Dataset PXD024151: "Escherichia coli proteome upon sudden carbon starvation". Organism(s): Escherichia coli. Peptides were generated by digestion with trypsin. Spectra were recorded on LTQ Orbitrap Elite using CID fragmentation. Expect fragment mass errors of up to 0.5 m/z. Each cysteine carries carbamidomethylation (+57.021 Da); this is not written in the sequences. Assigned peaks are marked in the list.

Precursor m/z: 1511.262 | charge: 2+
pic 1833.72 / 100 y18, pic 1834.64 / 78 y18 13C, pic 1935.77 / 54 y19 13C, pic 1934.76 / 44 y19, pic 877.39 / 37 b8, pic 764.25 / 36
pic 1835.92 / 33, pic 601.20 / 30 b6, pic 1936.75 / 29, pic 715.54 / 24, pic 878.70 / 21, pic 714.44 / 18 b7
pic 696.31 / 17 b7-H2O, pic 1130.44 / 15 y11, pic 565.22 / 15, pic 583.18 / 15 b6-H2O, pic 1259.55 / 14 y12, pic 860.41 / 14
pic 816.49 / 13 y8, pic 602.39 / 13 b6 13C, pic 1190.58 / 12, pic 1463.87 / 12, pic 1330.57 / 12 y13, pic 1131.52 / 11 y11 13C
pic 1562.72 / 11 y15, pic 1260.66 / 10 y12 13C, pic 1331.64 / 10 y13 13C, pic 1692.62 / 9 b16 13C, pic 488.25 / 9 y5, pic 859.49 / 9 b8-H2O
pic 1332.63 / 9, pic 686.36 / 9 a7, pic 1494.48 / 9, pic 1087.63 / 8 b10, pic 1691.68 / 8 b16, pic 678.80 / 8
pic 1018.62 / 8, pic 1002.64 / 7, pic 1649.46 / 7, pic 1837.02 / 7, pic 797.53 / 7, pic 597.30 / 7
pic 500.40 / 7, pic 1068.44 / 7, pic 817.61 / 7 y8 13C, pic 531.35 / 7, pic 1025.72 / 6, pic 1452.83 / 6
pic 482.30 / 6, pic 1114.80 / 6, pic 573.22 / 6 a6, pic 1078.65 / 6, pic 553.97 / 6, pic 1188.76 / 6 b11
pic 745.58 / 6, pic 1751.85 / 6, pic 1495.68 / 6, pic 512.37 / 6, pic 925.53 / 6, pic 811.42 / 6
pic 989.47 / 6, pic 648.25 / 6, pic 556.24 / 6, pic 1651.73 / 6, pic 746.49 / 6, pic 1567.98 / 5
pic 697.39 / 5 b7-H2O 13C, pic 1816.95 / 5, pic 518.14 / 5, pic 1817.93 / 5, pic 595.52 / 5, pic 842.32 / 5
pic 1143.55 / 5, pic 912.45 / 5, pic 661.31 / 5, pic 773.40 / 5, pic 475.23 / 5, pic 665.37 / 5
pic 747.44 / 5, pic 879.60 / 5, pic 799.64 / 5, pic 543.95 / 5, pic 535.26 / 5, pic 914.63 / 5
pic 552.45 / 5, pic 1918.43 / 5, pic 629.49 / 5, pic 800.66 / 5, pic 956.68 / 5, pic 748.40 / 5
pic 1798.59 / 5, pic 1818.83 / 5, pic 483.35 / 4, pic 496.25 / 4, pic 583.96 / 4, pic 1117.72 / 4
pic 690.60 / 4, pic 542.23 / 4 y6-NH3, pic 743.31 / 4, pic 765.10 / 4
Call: TSEVIAIYPITPSSTMAEQADAWAGNGLK (prob. 0.99)
Calculated monoisotopic mass: 3020.4801 Da
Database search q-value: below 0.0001
Protein match: Probable pyruvate-flavodoxin oxidoreductase (ydbK, P52647)
Position in protein: 17-45
Taxon: Escherichia coli
Precursor neutral mass: 3020.509 Da
Residues the ladder does not order: T1-A6, P9-I10, P12-S14, T15-M16, Q19-D21, A22-A24, G25-K29